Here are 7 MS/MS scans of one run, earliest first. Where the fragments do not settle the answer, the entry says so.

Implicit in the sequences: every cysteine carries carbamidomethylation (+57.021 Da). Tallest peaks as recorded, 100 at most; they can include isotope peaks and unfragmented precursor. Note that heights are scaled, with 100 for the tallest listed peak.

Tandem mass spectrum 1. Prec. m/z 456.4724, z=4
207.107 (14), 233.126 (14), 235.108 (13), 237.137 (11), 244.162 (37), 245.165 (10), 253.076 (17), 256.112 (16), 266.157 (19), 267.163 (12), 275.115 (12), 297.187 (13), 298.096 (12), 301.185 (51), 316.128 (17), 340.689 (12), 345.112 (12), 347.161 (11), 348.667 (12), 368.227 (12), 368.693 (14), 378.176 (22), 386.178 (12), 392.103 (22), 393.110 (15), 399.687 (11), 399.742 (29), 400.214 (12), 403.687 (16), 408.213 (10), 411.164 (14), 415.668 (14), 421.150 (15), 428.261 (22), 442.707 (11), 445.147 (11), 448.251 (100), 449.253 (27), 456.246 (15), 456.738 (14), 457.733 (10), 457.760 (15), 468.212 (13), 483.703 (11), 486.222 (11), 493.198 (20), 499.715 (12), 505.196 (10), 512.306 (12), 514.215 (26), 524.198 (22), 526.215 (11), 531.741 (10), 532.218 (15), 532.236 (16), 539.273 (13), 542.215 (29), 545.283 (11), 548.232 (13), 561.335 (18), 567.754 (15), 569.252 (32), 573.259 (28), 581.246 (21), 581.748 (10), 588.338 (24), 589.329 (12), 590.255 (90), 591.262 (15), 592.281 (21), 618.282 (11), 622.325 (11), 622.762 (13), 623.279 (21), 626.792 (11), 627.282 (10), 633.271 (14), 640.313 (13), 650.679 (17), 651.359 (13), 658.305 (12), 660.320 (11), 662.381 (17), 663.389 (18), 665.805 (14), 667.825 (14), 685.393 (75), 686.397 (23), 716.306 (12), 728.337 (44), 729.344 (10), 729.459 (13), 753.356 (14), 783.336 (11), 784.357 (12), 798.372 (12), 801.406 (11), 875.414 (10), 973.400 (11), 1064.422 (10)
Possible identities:
1. PFCHKPCYATLFGPK [0.99]
Formula: C85H123N21O20S2 | Taxon: Homo sapiens
Peaks accounted for:
* 448.251 = y4
* 301.185 = y3
* 244.162 = y2
* 542.215 = b4
* 449.253 = y4 isotope
* 514.215 = a4
* 524.198 = b4-H2O
* 581.246 = b9++
* 561.335 = y5
* 662.381 = y6
* 622.762 = b10-H2O++
* 581.748 = b9++ isotope
* 245.165 = y2 isotope

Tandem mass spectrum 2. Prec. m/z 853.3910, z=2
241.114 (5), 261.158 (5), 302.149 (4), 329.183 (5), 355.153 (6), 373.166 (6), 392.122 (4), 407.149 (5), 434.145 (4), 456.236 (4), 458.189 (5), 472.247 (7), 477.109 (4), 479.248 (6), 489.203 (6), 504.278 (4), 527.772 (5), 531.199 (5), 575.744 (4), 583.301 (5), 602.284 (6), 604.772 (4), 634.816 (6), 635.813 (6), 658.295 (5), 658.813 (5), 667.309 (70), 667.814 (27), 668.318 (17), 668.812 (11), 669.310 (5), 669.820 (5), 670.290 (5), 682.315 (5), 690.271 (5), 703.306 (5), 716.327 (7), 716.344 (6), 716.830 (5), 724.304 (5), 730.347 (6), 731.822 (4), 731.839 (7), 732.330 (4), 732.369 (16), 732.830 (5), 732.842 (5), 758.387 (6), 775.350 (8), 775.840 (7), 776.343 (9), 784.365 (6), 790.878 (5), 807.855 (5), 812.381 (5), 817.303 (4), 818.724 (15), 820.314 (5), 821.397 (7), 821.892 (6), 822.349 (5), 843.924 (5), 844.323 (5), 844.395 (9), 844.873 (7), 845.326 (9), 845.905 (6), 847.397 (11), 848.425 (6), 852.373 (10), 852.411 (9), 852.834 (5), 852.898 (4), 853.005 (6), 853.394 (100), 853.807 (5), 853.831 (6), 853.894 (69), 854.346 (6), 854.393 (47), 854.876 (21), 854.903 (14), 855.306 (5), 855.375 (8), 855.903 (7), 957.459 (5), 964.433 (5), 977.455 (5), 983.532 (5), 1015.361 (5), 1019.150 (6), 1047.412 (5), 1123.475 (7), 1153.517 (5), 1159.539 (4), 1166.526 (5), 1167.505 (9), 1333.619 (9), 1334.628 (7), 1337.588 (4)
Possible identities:
1. GVSEPLM[Oxidation]EN[Deamidated]GSGAWVR [0.99]
Formula: C72H112N20O26S | Taxon: Homo sapiens
Peaks accounted for:
* 853.394 = prec++
* 667.309 = y12++
* 853.894 = prec++ isotope
* 854.393 = prec++ 2nd isotope
* 667.814 = y12++ isotope
* 668.318 = y12++ 2nd isotope
* 732.369 = y7
* 854.903 = prec++ 3rd isotope
* 847.397 = y8
* 1333.619 = y12
* 844.395 = prec-H2O++
* 775.350 = y14++
* 844.873 = prec-NH3++
* 731.839 = y13++
* 1123.475 = y10
* 1334.628 = y12 isotope
* 355.153 = b4-H2O
* 730.347 = b7
* 373.166 = b4
* 658.295 = y12-H2O++
* 583.301 = b6
* 658.813 = y12-NH3++

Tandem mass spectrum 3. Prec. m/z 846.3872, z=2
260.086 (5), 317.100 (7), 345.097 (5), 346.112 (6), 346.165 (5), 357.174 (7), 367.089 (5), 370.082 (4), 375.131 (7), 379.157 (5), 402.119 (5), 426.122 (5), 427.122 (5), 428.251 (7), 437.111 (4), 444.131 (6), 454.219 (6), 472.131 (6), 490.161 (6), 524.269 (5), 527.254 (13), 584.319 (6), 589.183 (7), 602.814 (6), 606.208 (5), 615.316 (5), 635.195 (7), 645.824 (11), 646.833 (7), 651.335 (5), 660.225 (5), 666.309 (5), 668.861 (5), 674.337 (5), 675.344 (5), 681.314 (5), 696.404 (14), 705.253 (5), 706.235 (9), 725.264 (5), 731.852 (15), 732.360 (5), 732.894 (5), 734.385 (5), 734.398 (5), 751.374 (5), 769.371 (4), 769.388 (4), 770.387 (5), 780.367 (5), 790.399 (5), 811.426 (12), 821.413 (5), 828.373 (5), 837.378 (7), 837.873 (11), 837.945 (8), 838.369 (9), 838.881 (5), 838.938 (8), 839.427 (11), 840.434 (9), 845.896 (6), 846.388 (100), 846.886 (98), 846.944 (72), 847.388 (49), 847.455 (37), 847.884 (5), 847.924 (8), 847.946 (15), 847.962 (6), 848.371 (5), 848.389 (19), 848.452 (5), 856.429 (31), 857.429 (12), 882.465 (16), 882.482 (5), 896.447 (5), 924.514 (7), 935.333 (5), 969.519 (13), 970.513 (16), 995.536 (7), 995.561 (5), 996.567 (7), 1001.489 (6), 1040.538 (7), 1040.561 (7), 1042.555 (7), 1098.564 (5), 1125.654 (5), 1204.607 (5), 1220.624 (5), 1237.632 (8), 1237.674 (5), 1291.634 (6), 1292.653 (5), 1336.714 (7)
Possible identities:
1. DNN[Deamidated]GSYALCLLHEGK [0.65]
Peaks accounted for:
* 846.388 = prec++
* 846.886 = prec++ isotope
* 847.388 = prec++ 2nd isotope
* 856.429 = y7
* 731.852 = y13++
* 696.404 = y6
* 969.519 = y8
* 857.429 = y7 isotope
* 645.824 = y11++
* 837.873 = prec-NH3++
* 706.235 = b7-NH3
* 838.369 = prec-NH3++ isotope
* 837.378 = prec-H2O++
* 1040.561 = y9
* 635.195 = b6-NH3
* 472.131 = b5-NH3
* 780.367 = y14-NH3++
* 674.337 = y12++
* 345.097 = b3
* 260.086 = int. N[Deamidated]GS
* 379.157 = int. GSYA
* 705.253 = b7-H2O
* 732.360 = y13++ isotope
* 847.884 = prec++ 3rd isotope
* 402.119 = b4

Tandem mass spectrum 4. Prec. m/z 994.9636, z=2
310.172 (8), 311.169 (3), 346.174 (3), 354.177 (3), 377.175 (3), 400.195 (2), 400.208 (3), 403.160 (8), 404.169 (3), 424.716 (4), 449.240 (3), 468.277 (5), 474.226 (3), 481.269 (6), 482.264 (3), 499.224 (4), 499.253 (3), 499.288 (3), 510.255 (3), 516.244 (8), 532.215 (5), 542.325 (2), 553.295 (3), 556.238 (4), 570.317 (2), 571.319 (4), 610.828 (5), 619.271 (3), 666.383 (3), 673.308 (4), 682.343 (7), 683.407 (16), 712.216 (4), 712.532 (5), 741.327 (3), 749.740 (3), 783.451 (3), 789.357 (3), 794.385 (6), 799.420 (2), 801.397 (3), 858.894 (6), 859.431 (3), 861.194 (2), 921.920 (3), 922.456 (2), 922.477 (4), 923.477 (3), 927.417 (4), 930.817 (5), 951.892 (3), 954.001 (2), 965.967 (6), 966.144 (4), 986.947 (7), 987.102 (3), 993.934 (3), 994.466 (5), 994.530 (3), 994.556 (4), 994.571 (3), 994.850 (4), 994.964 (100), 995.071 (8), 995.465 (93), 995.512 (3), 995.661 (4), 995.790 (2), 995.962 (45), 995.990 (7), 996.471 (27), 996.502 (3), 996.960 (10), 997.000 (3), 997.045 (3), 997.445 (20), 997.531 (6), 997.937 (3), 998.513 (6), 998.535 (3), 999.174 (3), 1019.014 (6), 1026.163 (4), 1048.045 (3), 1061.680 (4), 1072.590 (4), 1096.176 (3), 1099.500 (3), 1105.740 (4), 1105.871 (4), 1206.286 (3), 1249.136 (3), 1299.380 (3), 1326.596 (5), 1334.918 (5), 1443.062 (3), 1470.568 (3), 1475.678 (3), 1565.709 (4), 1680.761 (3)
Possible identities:
1. CLELFSELAEDKEN[Deamidated]YK [0.90]
Formula: C87H133N19O32S | Taxon: Homo sapiens
Peaks accounted for:
* 997.445 = y8
* 516.244 = b4
* 310.172 = y2
* 403.160 = b3
* 682.343 = y5
* 1326.596 = y11
* 499.224 = y8++
* 921.920 = b15++

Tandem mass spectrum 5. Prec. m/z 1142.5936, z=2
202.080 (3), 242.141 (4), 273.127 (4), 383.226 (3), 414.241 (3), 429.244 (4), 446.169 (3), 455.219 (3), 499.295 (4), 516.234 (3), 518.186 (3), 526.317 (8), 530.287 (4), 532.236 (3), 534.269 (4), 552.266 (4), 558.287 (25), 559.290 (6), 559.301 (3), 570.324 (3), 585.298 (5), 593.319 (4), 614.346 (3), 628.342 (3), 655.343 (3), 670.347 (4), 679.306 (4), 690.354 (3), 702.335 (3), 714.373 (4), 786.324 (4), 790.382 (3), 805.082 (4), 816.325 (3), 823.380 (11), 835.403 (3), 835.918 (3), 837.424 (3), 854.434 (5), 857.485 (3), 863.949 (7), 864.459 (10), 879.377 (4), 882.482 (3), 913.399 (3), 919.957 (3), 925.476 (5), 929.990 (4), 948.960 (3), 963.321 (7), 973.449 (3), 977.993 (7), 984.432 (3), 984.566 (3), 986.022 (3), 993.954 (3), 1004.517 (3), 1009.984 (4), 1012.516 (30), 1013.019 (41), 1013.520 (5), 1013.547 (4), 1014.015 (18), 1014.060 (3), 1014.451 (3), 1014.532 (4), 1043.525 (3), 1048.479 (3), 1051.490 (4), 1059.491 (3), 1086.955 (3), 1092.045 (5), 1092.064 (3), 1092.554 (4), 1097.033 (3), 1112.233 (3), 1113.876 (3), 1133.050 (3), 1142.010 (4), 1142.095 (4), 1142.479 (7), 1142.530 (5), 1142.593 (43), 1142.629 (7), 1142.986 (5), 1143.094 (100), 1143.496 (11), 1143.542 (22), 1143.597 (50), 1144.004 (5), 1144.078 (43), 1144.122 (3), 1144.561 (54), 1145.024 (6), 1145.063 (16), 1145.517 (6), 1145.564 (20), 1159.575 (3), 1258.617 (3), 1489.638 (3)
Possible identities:
1. IFPAEPAQASGPYVEIIEQPK [0.35]
Peaks accounted for:
* 1143.094 = prec++ isotope
* 1143.597 = prec++ 2nd isotope
* 1142.593 = prec++
* 1012.516 = b10
* 558.287 = b5
* 863.949 = y16++
* 559.290 = b5 isotope
* 854.434 = b8
* 1013.520 = b10 isotope
* 925.476 = b9
* 429.244 = b4
* 455.219 = int. PAQAS
* 614.346 = y5
* 628.342 = y11-NH3++
* 919.957 = y17-NH3++
* 837.424 = b8-NH3
* 655.343 = b6

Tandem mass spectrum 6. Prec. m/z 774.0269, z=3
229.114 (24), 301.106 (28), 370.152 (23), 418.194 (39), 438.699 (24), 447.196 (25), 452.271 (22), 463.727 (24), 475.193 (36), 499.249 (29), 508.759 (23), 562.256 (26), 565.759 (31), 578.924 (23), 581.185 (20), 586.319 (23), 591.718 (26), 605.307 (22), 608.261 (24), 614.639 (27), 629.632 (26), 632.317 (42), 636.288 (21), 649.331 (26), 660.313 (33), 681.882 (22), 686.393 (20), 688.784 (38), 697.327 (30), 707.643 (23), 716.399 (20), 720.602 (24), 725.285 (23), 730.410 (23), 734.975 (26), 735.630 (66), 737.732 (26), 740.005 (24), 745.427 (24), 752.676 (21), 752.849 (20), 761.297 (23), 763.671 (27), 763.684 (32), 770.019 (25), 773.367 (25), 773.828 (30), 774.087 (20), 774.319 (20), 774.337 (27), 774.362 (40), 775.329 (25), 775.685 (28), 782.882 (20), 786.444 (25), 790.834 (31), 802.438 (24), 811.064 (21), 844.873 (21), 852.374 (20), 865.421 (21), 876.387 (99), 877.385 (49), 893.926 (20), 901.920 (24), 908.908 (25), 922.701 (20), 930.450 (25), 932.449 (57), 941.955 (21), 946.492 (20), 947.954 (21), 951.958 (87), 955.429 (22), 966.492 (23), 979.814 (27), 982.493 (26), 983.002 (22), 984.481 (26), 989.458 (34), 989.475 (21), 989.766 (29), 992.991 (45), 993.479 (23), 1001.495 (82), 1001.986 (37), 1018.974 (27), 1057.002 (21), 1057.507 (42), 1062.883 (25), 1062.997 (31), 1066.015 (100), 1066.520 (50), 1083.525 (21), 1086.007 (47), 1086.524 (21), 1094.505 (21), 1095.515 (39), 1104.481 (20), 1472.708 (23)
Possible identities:
1. EHFVFTDIDGQVYHLTVEGN [0.98]
Formula: C105H150N26O34 | Taxon: Homo sapiens | Cleavage: one end was not made by the enzyme
Peaks accounted for:
* 1066.015 = b18++
* 876.387 = b7
* 951.958 = b16++
* 1001.495 = b17++
* 932.449 = y8
* 1066.520 = b18++ isotope
* 877.385 = b7 isotope
* 1086.007 = b19-NH3++
* 992.991 = b17-NH3++
* 1057.507 = b18-NH3++
* 632.317 = y6
* 418.194 = y4
* 660.313 = b5
* 1018.974 = y18-NH3++
* 438.699 = b7++
* 844.873 = b14++
* 989.475 = b8
* 1094.505 = b19++
* 1057.002 = b18-H2O++
* 636.288 = b11-H2O++
* 1104.481 = b9

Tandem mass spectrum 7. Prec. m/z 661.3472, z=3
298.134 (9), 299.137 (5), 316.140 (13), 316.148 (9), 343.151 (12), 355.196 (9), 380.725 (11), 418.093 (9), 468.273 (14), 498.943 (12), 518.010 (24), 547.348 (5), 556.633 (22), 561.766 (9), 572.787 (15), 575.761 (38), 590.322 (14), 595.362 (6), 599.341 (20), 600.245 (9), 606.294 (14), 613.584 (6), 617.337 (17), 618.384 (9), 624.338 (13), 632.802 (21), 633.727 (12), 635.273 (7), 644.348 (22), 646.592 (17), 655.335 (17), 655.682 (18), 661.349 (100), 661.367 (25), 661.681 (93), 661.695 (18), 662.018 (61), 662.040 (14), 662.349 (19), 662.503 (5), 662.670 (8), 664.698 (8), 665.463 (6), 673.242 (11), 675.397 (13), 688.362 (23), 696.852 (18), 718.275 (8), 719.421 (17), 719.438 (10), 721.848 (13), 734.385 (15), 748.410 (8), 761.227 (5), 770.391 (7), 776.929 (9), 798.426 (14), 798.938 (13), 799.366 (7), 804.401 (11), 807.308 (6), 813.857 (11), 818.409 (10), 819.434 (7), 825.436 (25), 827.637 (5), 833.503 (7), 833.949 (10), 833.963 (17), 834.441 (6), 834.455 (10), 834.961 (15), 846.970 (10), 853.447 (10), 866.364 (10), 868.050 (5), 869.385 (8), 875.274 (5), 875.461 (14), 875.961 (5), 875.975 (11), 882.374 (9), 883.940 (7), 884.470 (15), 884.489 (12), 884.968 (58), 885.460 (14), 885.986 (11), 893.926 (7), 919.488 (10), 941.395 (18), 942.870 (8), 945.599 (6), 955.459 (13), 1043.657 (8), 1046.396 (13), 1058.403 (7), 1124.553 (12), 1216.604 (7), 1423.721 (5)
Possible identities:
1. DVTATVDSLPLITASILSK with a calcium ion in place of two protons (+37.947 Da) (unlocalised) [0.40]
Peaks accounted for:
* 661.349 = prec+++
* 661.681 = prec+++ isotope
* 662.018 = prec+++ 2nd isotope
* 825.436 = y16-NH3++
* 662.349 = prec+++ 3rd isotope
* 655.682 = prec-NH3+++
* 655.335 = prec-H2O+++
* 834.961 = y16++ 2nd isotope
* 884.470 = y17++
* 798.426 = y15++
* 875.461 = y17-H2O++
* 875.975 = y17-NH3++
* 833.949 = y16++
* 834.455 = y16++ isotope
* 719.438 = y7
* 298.134 = b3-H2O
* 618.384 = y6
* 316.148 = b3
* 945.599 = y9
* 547.348 = y5
* 875.961 = y17-H2O++ isotope

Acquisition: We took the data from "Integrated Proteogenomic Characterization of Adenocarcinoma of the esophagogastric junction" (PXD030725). The material is from Homo sapiens. Proteomic and phosphoproteomic profiling of esophagogastric junction adenocarcinoma tumors and paired normal adjacent tissues from patients. The design supports tumor versus normal adjacent tissue comparisons and comparison of proteomic subtypes among tumors. The sample: material: esophagogastric junction tissue. For digestion, trypsin was used. The mass spectrometer used for acquisition was autoflex.